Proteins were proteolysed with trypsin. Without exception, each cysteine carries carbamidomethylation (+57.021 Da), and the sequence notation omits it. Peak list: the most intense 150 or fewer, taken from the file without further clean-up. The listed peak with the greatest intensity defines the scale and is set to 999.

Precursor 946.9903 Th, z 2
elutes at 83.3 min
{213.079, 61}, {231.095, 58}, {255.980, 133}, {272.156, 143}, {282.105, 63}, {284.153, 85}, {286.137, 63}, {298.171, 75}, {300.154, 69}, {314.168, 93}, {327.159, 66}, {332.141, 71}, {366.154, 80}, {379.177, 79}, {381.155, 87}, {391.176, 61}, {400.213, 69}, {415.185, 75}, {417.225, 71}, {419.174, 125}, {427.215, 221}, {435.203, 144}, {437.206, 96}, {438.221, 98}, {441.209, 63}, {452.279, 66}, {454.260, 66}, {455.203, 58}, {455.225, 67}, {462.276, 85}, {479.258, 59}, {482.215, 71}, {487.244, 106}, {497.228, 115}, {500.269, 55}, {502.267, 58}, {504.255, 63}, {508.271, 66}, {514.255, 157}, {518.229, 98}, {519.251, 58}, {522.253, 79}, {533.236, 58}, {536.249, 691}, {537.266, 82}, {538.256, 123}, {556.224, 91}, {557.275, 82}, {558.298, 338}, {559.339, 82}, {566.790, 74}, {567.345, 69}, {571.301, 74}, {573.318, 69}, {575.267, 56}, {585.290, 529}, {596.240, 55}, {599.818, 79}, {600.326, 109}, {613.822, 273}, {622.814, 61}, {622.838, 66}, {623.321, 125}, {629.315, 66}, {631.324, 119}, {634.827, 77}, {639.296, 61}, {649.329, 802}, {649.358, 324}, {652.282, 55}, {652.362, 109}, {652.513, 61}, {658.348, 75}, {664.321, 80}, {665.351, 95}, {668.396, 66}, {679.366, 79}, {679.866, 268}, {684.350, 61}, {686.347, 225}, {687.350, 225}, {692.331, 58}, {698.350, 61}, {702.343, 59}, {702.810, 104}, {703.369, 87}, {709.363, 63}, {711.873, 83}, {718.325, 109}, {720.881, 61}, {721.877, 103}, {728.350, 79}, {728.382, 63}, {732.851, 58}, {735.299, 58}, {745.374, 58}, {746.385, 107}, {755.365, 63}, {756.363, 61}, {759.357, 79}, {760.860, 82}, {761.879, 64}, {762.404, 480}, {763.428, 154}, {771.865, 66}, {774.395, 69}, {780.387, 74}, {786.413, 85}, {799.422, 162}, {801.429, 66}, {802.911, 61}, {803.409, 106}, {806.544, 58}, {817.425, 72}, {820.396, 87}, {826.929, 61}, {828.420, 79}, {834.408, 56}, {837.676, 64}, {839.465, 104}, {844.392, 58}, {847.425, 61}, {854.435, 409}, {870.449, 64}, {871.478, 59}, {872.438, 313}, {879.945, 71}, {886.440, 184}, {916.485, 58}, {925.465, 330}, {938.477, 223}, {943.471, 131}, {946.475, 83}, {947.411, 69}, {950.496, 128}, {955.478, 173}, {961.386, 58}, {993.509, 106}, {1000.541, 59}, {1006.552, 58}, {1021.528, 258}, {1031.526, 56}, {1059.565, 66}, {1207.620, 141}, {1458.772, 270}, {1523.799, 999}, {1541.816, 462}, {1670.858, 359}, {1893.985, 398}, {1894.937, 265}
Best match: SALQNATSVASTLLTTESV
How sure: very strong, 99%
Alternatives: none close
Elemental formula: C79H137N21O32; Precursor mass error: -4.1 ppm; Matched intensity: 37%; Bond coverage: 11 of 18; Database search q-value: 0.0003; Stretches of unproven order: S1-L3, S8-V9, S11-T12, T16-V19
Ion assignments:
b3+ 272.16
internal TTE 332.14
b4+ 400.21
internal QNAT 415.19
internal TTES 419.17
y4+ 435.20
b5-NH3+ 497.23
b5+ 514.26
y5-H2O+ 518.23
y5+ 536.25
b6+ 585.29
y6-H2O+ 631.32
y6+ 649.33
b7+ 686.35
b8-H2O+ 755.37
b8-H2O+ 13C 756.36
y7+ 762.40
b9-H2O+ 854.44
b9+ 872.44
b10-H2O+ 925.47
prec-NH3++ 938.48
b10+ 943.47
y9+ 950.50
y10+ 1021.53
y12+ 1207.62
b15+ 1458.77
b16-H2O+ 1541.82
b17-H2O+ 1670.86